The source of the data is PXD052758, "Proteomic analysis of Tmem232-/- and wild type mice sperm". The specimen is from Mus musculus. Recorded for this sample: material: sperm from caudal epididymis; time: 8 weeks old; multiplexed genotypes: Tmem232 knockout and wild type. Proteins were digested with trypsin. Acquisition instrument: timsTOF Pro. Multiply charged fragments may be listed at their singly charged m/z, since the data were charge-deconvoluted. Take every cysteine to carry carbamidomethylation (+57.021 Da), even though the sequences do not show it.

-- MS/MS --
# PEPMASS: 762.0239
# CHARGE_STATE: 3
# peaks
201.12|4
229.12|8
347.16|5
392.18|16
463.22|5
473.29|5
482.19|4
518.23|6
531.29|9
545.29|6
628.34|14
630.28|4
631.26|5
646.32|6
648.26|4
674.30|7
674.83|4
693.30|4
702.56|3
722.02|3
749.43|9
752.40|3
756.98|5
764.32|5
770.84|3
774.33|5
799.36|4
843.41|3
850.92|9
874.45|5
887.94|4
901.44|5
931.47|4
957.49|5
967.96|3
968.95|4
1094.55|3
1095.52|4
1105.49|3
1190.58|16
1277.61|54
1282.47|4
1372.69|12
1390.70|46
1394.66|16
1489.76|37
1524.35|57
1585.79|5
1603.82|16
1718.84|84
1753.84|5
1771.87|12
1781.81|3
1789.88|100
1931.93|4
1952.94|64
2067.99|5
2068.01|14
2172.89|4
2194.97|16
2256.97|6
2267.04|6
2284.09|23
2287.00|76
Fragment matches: y4 = 473.29; y6 = 749.43; y9 = 1094.55; y11 = 1394.66; y14^2 = 901.44; y16 = 2067.99
Assignment: SEHEFLFHYCNAYLQAVR (probable, 90%)
PTMs: only the fixed ones
Mass error: -1.4 ppm
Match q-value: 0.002
Neutral mass: 2283.050 Da
Order taken from the database: S1-E2, H3-E4, F5-F7, H8-Y9, C10-A12, Y13-L14, Q15-R18